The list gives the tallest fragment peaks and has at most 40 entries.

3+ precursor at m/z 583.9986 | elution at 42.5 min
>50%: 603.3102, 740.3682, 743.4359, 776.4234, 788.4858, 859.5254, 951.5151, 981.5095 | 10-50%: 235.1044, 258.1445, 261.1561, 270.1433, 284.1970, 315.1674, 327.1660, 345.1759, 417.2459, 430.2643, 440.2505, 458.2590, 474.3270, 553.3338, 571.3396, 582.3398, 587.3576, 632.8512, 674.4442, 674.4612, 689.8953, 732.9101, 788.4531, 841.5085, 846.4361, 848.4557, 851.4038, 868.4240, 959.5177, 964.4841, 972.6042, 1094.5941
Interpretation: VVSSLGLILQHGEGVNK (very strong, 99%)
Modified residues: none
Formula: C77H132N22O24
Calculated monoisotopic mass: 1748.9785 Da
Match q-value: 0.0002
Measured neutral mass: 1748.974 Da
Peaks accounted for: 981.5095 y_9, 740.3682 y_7, 776.4234 y_15++, 603.3102 y_6, 868.4240 y_8, 345.1759 internal SSLG, 851.4038 y_8-NH3, 417.2459 y_4, 261.1561 y_2, 632.8512 y_12++, 1094.5941 y_10, 284.1970 internal LGL, 258.1445 internal SLG, 964.4841 y_9-NH3, 732.9101 y_14++

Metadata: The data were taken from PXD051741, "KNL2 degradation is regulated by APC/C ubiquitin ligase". The sample comes from Arabidopsis thaliana. Digestion enzyme: trypsin. The spectra were recorded on maXis.